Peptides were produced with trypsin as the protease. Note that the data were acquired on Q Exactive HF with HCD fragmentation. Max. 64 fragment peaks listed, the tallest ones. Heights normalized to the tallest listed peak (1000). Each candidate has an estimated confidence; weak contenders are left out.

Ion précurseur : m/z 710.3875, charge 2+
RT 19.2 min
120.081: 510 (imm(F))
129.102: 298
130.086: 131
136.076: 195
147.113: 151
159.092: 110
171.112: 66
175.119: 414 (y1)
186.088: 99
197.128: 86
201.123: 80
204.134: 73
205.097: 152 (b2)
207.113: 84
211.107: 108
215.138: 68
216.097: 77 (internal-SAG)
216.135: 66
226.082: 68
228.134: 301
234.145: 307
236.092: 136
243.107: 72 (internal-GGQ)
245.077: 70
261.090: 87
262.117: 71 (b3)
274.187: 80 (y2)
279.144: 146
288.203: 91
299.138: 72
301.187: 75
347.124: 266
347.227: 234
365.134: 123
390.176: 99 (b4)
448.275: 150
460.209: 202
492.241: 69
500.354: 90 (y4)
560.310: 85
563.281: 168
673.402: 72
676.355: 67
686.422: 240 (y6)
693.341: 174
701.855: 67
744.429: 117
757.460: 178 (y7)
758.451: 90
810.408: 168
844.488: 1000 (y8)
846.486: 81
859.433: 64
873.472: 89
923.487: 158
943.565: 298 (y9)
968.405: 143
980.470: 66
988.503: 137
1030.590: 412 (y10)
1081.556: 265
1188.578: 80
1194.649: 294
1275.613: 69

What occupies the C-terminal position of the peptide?
Arginine (R)

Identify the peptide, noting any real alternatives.
FGGQSVSAGEILVR
Confidence: very high
Other possibilities: -

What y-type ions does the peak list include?
y1, y2, y4, y6, y7, y8, y9 and y10.

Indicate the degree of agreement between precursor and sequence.
The calculated m/z equals 710.3832; accordingly, the error equals +6.1 ppm.

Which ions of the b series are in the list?
b2, b3 and b4.

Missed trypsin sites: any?
Count: 0.